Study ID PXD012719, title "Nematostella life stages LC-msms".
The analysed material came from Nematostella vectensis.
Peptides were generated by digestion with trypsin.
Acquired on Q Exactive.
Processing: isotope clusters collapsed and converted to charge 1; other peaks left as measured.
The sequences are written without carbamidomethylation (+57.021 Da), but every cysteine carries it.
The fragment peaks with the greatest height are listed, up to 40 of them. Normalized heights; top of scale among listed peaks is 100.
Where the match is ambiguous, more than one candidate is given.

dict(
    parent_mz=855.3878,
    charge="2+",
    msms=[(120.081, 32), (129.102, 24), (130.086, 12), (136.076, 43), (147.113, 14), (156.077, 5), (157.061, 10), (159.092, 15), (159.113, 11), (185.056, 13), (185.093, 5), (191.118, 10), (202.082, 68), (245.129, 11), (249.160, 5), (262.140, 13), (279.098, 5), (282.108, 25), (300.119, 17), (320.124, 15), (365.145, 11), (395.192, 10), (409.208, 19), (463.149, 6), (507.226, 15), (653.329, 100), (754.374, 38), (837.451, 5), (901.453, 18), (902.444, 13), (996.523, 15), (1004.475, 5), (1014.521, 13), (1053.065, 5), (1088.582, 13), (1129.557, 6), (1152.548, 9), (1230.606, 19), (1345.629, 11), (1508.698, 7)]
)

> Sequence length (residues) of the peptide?
14 residues long.

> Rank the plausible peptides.
SNYDTDLFTPFFDK (confident, 99%)

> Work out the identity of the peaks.
120.081	imm. F
129.102	y1-H2O
130.086	y1-NH3
136.076	imm. Y
147.113	y1
185.056	b2-NH3
202.082	b2
245.129	PF internal
262.140	y2
279.098	YD internal
365.145	b3
409.208	y3
463.149	b4-NH3
507.226	PFFD internal
653.329	y5
754.374	y6
901.453	y7
996.523	y8-H2O
1014.521	y8
1129.557	y9
1230.606	y10
1345.629	y11
1508.698	y12

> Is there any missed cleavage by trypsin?
It has none.

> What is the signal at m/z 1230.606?
m/z 1230.606 is identified as y10, representing the last 10 residues (TDLFTPFFDK), charge 1+.

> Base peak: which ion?
m/z 653.329, ion y5, the last 5 residues (PFFDK), charge 1+.